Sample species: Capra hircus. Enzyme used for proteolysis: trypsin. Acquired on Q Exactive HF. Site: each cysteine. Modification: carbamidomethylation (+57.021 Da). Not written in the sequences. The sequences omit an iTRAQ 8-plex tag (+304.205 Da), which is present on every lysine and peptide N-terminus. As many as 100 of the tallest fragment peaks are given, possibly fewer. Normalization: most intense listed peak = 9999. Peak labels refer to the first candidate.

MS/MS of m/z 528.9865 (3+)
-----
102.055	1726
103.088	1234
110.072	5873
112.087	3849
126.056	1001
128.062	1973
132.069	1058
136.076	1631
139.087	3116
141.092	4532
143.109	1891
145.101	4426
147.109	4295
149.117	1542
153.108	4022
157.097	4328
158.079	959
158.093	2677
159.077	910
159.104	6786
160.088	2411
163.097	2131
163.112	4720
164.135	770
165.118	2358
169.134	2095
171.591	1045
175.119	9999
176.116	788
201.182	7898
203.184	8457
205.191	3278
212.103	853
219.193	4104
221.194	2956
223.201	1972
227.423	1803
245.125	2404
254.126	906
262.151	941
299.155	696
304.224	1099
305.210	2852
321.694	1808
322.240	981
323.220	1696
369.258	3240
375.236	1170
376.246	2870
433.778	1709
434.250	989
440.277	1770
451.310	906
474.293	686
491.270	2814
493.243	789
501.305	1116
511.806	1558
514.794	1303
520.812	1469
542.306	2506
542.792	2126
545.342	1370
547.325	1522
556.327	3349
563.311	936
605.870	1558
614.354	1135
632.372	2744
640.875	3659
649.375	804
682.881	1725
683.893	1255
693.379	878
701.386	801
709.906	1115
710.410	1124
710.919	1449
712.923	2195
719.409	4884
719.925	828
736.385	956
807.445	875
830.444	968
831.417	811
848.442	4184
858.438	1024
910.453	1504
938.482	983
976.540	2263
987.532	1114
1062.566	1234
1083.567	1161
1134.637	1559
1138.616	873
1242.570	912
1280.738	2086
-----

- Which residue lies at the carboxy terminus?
  Arginine (R)

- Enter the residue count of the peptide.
  The peptide has 9 residues.

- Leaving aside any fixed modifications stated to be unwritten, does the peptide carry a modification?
  No, there is none to report.

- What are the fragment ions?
  - 175.119: y1 +R
- 262.151: y2 +S
- 375.236: y3 +L
- 545.342: y5 +AV
- 632.372: y6 +S
- 719.409: y7 +S
- 848.442: y8 +E
- 369.258: b1(2+) +K
- 433.778: b2(2+) +E
- 520.812: b4(2+) +SS
- 556.327: b5(2+) +A
- 605.870: b6(2+) +V
- 158.093: y1-17
- 245.125: y2-17
- 614.354: y6-18
- 701.386: y7-18
- 830.444: y8-18
- 831.417: y8-17
- 511.806: b4-18(2+)
- 547.325: b5-18(2+)
- 102.055: imm(E)
- 112.087: imm(R-17)

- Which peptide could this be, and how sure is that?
  KESSAVLSR 99%